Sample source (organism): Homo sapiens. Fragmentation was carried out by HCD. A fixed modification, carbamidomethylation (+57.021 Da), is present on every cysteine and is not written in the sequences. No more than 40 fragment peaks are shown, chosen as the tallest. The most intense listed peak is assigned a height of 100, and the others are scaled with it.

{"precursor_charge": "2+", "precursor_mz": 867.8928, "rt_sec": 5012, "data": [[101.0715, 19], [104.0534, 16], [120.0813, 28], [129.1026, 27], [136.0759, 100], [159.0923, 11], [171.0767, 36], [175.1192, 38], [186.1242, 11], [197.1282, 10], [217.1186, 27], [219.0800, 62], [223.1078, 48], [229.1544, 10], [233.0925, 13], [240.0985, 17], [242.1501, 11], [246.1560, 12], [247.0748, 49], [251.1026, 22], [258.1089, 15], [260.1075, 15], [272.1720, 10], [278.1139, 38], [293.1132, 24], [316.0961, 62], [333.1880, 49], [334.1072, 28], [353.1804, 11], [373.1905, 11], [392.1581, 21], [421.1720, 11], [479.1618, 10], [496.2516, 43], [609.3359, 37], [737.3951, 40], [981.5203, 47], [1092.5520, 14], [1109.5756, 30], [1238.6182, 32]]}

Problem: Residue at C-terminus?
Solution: Arginine, symbol R.

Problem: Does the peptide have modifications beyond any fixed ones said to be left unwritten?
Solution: No reportable modification.

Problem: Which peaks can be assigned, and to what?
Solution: {"175.1192": "y1", "246.1560": "y2", "333.1880": "y3", "496.2516": "y4", "609.3359": "y5", "737.3951": "y6", "981.5203": "y8", "1109.5756": "y9", "1238.6182": "y10", "247.0748": "b2", "334.1072": "b3", "1092.5520": "y9-NH3", "316.0961": "b3-H2O", "479.1618": "b4-H2O", "219.0800": "a2", "223.1078": "internal-SY-CO", "233.0925": "internal-SY-H2O", "240.0985": "internal-EQ-H2O", "242.1501": "internal-QL", "251.1026": "internal-SY", "258.1089": "internal-EQ", "260.1075": "internal-MQ", "293.1132": "internal-YE", "373.1905": "internal-QLM", "421.1720": "internal-YEQ", "101.0715": "Imm-Q", "104.0534": "Imm-M", "136.0759": "Imm-Y"}

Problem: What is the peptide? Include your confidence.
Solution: DMSYEQLMQLYSAR (prob. 0.99)

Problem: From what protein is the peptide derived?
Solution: Small ribosomal subunit protein uS19 (RPS15, P62841), residues 27 to 40.